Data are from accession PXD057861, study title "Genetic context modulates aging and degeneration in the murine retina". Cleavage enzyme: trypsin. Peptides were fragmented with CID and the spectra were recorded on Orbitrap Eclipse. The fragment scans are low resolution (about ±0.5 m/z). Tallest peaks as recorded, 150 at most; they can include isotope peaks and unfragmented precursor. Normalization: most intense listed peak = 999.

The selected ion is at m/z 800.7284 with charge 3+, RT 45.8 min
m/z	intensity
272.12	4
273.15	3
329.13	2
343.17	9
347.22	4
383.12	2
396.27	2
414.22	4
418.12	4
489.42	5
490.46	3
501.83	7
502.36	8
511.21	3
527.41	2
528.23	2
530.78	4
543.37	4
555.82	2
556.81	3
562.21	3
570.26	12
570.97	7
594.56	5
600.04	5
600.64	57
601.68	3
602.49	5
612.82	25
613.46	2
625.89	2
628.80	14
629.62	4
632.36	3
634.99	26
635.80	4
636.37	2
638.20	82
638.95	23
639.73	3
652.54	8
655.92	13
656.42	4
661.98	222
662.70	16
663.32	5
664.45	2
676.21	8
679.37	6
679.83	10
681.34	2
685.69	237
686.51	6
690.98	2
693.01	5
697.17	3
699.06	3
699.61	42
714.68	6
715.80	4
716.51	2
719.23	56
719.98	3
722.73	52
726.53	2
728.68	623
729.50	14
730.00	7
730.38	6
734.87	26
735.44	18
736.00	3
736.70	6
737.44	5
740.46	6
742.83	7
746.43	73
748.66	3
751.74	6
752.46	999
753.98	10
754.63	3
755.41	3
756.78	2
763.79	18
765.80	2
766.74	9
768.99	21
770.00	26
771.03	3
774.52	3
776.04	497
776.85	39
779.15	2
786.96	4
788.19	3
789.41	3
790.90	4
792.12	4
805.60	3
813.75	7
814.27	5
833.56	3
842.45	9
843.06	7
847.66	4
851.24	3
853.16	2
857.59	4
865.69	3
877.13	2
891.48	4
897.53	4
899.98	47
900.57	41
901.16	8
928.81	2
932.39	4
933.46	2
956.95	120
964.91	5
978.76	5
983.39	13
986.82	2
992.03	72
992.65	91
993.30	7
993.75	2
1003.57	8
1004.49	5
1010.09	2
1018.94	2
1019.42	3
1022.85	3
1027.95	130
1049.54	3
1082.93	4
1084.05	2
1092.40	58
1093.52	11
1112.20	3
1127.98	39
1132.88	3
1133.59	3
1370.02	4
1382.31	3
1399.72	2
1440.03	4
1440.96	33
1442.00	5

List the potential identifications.
(tmtpro)-RLQNGEHEEAGTGDLAAEAAG
Reliability: very high

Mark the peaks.
b14+++: 600.64
b8++: 634.99
b15+++: 638.20
b16+++: 661.98
b17+++: 685.69
b18+++: 728.68
b10++: 734.87
b19+++: 752.46
b20+++: 776.04
b14++: 899.98
b15++: 956.95
b16++: 992.03
b17++: 1027.95
b18++: 1092.40
b19++: 1127.98

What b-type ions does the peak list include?
b8, b10, b14, b15, b16, b17, b18, b19 and b20.

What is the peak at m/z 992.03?
The peak at m/z 992.03 is b16++: the first 16 residues (RLQNGEHEEAGTGDLA), charge 2+.